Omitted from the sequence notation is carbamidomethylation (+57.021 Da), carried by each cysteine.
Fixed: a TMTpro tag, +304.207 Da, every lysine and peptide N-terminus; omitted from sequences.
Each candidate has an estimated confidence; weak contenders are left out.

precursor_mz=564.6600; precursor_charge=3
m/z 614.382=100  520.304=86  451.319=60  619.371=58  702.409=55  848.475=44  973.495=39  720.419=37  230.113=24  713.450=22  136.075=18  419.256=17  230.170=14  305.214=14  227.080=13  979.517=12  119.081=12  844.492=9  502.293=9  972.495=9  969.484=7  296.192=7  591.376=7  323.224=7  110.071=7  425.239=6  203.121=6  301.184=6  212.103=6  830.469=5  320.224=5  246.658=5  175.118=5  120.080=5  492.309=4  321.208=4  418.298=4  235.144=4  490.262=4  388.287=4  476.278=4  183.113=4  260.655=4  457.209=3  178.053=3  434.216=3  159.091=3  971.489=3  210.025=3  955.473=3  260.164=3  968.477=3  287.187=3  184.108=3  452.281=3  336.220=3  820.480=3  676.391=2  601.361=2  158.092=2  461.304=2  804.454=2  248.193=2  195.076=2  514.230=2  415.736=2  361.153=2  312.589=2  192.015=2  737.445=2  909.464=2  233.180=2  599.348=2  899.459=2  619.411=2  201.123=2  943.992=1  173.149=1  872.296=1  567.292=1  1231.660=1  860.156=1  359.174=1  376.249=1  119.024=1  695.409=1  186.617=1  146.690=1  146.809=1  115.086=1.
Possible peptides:
1) NTVTQMVYK, 0.99
Mods: only the fixed ones
Chemical formula: C63[13C]14H128N14[15N]4O21S
Precursor error: +0.5 ppm
Cleavages seen: 8 of 8
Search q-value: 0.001
Explained peaks: 136.075 = immonium Y, 183.113 = internal TV-18, 201.123 = internal TV, 212.103 = internal TQ-18, 230.113 = internal TQ, 305.214 = intact tag, 359.174 = internal QMV, 361.153 = internal TQM, 419.256 = b1, 425.239 = y8^3+, 451.319 = y1, 492.309 = a2, 502.293 = b2-18, 520.304 = b2, 591.376 = a3, 601.361 = b3-18, 614.382 = y2, 619.371 = b3, 702.409 = b4-18, 713.450 = y3, 720.419 = b4, 820.480 = a5, 830.469 = b5-18, 844.492 = y4, 848.475 = b5, 979.517 = b6

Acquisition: The digest was prepared with trypsin. Instrument | Orbitrap Exploris 480. Fragments with a clear isotope pattern were recalculated as singly charged ions.